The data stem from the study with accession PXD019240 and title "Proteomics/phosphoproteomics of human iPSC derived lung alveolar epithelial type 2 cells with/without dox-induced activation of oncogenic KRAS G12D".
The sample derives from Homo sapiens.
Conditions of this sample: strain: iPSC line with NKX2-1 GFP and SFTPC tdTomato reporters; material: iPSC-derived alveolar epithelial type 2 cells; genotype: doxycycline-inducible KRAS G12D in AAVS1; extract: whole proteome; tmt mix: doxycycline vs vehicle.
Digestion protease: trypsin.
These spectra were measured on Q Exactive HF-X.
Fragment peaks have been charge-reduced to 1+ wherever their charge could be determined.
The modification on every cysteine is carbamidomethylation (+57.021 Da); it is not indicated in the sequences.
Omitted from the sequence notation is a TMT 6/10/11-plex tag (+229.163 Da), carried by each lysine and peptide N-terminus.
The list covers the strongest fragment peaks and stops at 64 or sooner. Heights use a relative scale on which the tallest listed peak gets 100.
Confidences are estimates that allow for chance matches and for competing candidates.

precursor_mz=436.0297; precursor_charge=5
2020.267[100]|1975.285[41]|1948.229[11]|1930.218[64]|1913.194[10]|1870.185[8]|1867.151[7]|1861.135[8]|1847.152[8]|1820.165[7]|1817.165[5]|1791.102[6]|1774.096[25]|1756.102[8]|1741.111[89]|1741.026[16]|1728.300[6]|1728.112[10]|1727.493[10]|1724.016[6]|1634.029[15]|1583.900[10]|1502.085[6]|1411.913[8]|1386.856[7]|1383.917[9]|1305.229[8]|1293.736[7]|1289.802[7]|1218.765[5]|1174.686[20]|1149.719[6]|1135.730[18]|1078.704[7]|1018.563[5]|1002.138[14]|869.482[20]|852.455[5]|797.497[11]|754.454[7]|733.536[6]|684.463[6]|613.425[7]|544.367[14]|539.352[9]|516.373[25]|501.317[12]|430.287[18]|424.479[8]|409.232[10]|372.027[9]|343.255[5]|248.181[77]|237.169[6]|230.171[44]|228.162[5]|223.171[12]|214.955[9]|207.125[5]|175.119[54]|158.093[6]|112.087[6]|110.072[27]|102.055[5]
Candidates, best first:
* RPRDDEEEEQKMR, probability 90%
Mods: only the fixed ones; Mass error: +0.6 ppm; Backbone bonds with an ion: 3 of 12; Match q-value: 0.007; From protein: Beta-catenin-like protein 1 (CTNNBL1, Q8WYA6); Organism: Homo sapiens; Precursor neutral mass: 2175.112 Da; Stretches of unproven order: R1-D4, E6-M12
Interpreted peaks: 102.055 imm E; 112.087 imm R-NH3; 158.093 y1-NH3; 175.119 y1; 230.171 whole tag; 754.454 b4; 852.455 b5-NH3; 869.482 b5